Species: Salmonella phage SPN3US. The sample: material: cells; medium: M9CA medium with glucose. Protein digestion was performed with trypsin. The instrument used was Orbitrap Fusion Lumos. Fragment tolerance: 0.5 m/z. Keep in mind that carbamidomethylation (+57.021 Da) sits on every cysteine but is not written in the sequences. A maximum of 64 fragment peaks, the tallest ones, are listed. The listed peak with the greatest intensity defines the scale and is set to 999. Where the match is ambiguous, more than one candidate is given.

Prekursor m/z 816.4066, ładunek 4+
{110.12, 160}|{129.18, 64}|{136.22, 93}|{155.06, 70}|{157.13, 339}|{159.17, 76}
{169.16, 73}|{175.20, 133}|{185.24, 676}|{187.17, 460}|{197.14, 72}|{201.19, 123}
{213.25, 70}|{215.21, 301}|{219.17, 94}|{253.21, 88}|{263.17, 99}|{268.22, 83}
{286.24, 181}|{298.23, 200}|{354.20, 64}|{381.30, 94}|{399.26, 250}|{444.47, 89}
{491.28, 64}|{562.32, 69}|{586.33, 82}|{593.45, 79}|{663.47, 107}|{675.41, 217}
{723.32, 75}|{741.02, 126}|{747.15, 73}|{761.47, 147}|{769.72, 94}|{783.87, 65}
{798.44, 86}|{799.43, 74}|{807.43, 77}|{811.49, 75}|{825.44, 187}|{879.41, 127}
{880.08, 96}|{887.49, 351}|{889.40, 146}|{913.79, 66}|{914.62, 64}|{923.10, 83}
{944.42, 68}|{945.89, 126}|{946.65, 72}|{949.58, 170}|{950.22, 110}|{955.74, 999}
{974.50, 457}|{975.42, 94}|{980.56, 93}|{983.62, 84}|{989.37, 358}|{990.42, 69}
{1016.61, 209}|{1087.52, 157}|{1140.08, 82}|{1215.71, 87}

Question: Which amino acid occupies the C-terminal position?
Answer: It is arginine (R).

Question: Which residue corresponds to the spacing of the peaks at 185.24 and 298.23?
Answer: The spacing comes out at 112.99. That corresponds to leucine or isoleucine (L/I), residue mass 113.08.

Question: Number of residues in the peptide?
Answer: Number of residues: 29.

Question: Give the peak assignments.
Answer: y25^3 (955.74) | b2 (185.24) | y9 (974.50) | y26^3 (989.37) | y8 (887.49) | a2 or y1-18 (157.13) | b4 (399.26) | y6 (675.41) | b3 (298.23) | b22^3 (825.44) | y2-17 (286.24) | imm. H (110.12) | y10 (1087.52) | y1 (175.20) | y23^3 (879.41) | y13^2 (741.02) | b4-18 (381.30) | y9 13C (975.42) | y8^2 (444.47) | y11 (1215.71) | y24^3 (923.10) | y19^2 (1140.08) | imm. W (159.17) | y5 (562.32) | y4 (491.28)

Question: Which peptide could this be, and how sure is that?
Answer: LALTPMGTQAHEWFQAHQQISPDLATSQR (prob. 0.99)

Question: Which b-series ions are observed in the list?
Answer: b2, b3, b4 and b22.

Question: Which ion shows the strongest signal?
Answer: m/z 955.74 is labelled y25^3, which refers to the last 25 residues (PMGTQAHEWFQAHQQISPDLATSQR), charge 3+.

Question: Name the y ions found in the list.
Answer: y1, y4, y5, y6, y8, y9, y10, y11, y13, y19, y23, y24, y25 and y26.